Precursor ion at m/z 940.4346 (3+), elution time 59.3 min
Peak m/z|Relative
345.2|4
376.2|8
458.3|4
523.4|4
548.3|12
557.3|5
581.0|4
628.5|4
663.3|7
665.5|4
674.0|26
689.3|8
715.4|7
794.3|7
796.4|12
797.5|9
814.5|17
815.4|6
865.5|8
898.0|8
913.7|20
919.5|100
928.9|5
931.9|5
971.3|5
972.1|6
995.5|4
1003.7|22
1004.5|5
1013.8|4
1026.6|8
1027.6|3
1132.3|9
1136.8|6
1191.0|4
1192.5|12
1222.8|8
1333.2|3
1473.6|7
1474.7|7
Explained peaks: {"376.2": "y1 +K[TMT6plex]", "548.3": "y3 +GD", "663.3": "y4 +D", "794.3": "y5 +M", "523.4": "y7++ +NH", "581.0": "y8++ +D", "674.0": "y10++ +GE", "1003.7": "y16++", "1132.3": "y19++ +ASV", "345.2": "b1 +[TMT6plex]-D", "458.3": "b2 +L", "557.3": "b3 +V", "628.5": "b4 +A", "715.4": "b5 +S", "814.5": "b6 +V", "1026.6": "b8 +PD", "1473.6": "b12", "1222.8": "b21++", "796.4": "b6-H2O", "815.4": "b6 M+1", "1027.6": "b8 M+1", "1474.7": "b12 M+1"}
Leading candidate: [TMT6plex]-DLVASVPDM[Oxidation]QGDGEDNHMDGDK[TMT6plex] (0.99)
Modifications: a TMT 6/10/11-plex tag on the N-terminus, oxidation on M9 and a TMT 6/10/11-plex tag on K22; Calculated monoisotopic mass: 2818.2791 Da; Precursor mass error: +1.0 ppm; Backbone bonds with an ion: 14 of 21; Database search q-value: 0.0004; Protein: Dr1-associated corepressor (DRAP1, Q14919); Species: Homo sapiens; Measured neutral mass: 2818.282 Da; Stretches of unproven order: P7-D8, M9-D12, G13-E14, N16-H17, G20-D21

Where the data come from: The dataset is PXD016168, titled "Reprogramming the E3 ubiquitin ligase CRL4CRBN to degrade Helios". The material is from Homo sapiens. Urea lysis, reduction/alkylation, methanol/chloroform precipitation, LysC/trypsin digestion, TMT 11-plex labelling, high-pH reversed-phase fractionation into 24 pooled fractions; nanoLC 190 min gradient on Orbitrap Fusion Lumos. Recorded for this sample: run type: fraction series; strain: Jurkat; material: cells; health: T-cell acute lymphoblastic leukemia cell line; time: 4 hours; tmt channels: vehicle (DMSO) x3, ALV1 1 µM, ALV2 1 µM; fraction: 2. The proteins underwent trypsin digestion. Fragmentation by CID; spectra measured on Orbitrap Fusion Lumos. Fragment tolerance: 0.5 m/z.